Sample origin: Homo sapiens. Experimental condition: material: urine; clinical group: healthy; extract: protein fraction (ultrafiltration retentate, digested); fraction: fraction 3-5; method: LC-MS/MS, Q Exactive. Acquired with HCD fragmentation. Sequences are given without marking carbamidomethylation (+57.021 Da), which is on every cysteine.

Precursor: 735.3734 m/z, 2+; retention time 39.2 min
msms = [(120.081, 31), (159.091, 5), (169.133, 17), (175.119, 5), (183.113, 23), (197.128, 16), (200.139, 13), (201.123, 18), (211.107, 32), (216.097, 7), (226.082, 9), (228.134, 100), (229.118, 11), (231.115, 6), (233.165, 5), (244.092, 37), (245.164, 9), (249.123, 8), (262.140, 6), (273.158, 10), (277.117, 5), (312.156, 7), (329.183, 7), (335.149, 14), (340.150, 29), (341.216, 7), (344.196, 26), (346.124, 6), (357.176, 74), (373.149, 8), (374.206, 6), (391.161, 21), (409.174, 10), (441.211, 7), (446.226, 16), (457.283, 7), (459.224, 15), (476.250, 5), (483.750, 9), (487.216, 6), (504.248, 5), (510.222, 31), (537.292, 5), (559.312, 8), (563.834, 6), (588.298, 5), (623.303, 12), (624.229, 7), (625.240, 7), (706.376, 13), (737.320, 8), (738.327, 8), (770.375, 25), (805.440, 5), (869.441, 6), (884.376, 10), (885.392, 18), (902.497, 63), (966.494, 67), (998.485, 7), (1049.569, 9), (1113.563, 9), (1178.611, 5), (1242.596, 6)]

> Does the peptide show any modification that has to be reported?
Yes, list oxidation on M10.

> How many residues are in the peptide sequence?
Residue count: 12.

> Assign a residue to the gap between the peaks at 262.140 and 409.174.
Peak-to-peak difference 147.034; matches methionine (M) with oxidation, residue mass 147.035.

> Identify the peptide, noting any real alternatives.
1. LNEFPVFITM[Oxidation]DK (confidence 0.99)

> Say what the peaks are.
262.140 is y2, 409.174 is y3, 510.222 is y4, 623.303 is y5, 770.375 is y6, 869.441 is y7, 966.494 is y8, 483.750 is y8^2, 1113.563 is y9, 1242.596 is y10, 228.134 is b2, 357.176 is b3, 504.248 is b4, 391.161 is y3-H2O, 446.226 is y4-CH4SO, 559.312 is y5-CH4SO, 706.376 is y6-CH4SO, 805.440 is y7-CH4SO, 902.497 is y8-CH4SO, 1049.569 is y9-CH4SO, 1178.611 is y10-CH4SO, 211.107 is b2-NH3, 340.150 is b3-NH3, 487.216 is b4-NH3, 200.139 is a2, 329.183 is a3, 476.250 is a4, 169.133 is internal-PV-CO, 197.128 is internal-PV, 216.097 is internal-NE-CO, 226.082 is internal-NE-H2O, 244.092 is internal-NE, 249.123 is internal-EF-CO, 277.117 is internal-EF, 344.196 is internal-FPV, 457.283 is internal-PVFI, 120.081 is imm(F)

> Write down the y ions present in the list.
y2, y3, y4, y5, y6, y7, y8, y9 and y10.

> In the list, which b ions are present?
b2, b3 and b4.

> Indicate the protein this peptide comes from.
Contactin-1 (CNTN1, Q12860), residues 174 to 185.